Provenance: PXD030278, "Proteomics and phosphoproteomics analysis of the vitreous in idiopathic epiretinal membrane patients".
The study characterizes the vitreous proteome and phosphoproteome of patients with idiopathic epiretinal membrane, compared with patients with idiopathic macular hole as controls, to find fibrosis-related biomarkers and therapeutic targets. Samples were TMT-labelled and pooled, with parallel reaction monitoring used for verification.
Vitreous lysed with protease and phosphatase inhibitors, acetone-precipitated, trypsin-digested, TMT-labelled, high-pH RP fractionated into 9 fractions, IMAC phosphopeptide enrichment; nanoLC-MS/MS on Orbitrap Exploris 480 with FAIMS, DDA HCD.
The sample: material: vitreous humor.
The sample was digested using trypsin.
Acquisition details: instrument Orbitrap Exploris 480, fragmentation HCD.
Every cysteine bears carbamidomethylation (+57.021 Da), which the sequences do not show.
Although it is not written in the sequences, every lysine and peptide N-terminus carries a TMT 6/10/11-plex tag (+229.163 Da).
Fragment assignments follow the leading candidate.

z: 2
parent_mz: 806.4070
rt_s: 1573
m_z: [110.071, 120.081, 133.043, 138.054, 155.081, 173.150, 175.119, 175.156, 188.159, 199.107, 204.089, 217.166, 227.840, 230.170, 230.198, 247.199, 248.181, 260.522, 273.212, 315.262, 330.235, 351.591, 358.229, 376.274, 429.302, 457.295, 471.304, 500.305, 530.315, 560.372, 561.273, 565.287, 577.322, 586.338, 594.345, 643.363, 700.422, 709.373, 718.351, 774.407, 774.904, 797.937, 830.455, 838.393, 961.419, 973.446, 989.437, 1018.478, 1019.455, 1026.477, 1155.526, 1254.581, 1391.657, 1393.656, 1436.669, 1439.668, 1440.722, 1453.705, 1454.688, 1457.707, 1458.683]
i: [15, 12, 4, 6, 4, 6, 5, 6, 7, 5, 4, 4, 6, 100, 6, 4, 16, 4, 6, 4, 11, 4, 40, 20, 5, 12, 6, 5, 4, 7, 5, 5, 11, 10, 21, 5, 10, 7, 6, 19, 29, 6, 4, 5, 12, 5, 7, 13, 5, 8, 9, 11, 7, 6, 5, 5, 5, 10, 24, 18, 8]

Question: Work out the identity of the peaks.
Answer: whole tag 230.17, a1 330.24, b1 358.23, y1 376.27, a2 429.30, b2 457.30, y2-NH3 577.32, b3 586.34, y2 594.35, b4 643.36, y3 709.37, b5 774.41, b7 1018.48, y6 1026.48, y7 1155.53, y8 1254.58

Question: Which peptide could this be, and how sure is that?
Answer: QVEGMEDW(diox)K
ID confidence: 90%

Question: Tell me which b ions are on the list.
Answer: b1, b2, b3, b4, b5 and b7.

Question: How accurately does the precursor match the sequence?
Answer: Calculated m/z 806.4081 implies an error of -1.3 ppm.